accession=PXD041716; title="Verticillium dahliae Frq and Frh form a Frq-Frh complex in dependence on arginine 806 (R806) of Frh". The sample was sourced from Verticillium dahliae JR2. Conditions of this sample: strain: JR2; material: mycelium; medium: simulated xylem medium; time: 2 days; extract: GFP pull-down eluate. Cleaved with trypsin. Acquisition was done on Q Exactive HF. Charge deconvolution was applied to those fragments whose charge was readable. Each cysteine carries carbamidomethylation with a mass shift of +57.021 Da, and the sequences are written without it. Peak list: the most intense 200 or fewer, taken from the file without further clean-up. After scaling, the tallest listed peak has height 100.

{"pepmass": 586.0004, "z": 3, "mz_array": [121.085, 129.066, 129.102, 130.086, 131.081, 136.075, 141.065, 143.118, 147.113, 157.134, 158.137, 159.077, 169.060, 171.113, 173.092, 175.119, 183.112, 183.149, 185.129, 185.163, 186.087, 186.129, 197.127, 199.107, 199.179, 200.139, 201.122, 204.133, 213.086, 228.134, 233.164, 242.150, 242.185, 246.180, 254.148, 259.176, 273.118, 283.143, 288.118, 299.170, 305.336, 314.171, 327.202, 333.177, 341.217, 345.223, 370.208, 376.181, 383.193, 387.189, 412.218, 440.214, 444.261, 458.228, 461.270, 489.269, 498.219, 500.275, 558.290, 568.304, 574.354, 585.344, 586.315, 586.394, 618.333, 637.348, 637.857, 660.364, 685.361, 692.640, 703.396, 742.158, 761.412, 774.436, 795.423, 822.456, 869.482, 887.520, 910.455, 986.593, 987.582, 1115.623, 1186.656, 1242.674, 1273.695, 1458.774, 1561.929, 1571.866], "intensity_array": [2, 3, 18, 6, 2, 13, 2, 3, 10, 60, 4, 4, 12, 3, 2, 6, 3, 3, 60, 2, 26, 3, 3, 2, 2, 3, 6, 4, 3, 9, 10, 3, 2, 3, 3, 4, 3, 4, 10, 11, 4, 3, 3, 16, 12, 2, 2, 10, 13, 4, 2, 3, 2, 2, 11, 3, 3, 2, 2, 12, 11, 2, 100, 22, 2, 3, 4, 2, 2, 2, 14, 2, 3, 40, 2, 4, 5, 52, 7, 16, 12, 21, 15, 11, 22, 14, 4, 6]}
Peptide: IALGQSAEVLAELKGEK
Match confidence: secure
Calculated mass: 1754.9778 Da
Error: +0.9 ppm
Intensity explained: 58%
Source protein: Coatomer subunit epsilon (BJF96_g1507, A0A2J8FL03)
Organism: Verticillium dahliae
Observed mass: 1754.979 Da
Peak labels: y1-H2O 129.10 | y1-NH3 130.09 | SA-CO internal 131.08 | SA-H2O internal 141.07 | LG-CO internal 143.12 | y1 147.11 | a2 157.13 | a2 isotope 158.14 | SA internal 159.08 | LG internal 171.11 | b2 185.13 | GQ internal 186.09 | b2 isotope 186.13 | ALG internal 242.15 | LK internal 242.19 | GQS internal 273.12 | SAE internal 288.12 | LGQ internal 299.17 | LAE internal 314.17 | y3 333.18 | ALGQ internal 370.21 | SAEV internal 387.19 | y8^2+ 444.26 | y4 461.27 | y5 574.35 | y12^2+ 637.35 | y6 703.40 | y7 774.44 | b9 869.48 | y8 887.52 | y9 986.59 | y10 1115.62 | y11 1186.66 | y12 1273.70 | y14 1458.77 | y15 1571.87